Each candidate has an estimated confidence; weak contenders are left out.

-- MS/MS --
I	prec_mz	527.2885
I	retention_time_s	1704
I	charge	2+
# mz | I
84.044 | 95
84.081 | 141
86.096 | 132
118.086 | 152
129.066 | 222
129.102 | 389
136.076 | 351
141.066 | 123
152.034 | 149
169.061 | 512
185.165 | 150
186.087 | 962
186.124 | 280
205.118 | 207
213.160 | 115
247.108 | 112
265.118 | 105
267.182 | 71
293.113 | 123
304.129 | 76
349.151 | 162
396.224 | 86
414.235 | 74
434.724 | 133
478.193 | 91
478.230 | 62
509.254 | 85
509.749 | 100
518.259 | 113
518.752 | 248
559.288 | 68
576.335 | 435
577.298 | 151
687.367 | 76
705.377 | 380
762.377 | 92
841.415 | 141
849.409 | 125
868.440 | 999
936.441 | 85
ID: VLATQGHTQV
P(correct): 60%
Alternative assignments: nothing close
Precursor neutral mass: 1052.562 Da
Identified fragments:
- y1, 118.086
- a2, 185.165
- y8, 841.415
- imm(L/I), 86.096
- b2, 213.160
- imm(Q-NH3), 84.044
Probably mixed in: GQYEGKVSSV (2+), giving b2 186.087, y2 205.118, b3 349.151, b4 478.193, y6 576.335, y7 705.377, b7 762.377, b8 849.409, y8 868.440, b9 936.441

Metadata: In terms of species, the sample is from Homo sapiens. Conditions of this sample: run type: fraction series; strain: SK-N-MC expressing HLA-A*02:01; material: cells; health: Ewing sarcoma; treatment: interferon gamma; dose: 100 IU/mL; time: 24 h; extract: HLA class I peptides (bb7.2 immunoprecipitation); fraction: 10. These are peptides measured without any protease digest. Precursors were fragmented using HCD; instrument: Orbitrap Fusion.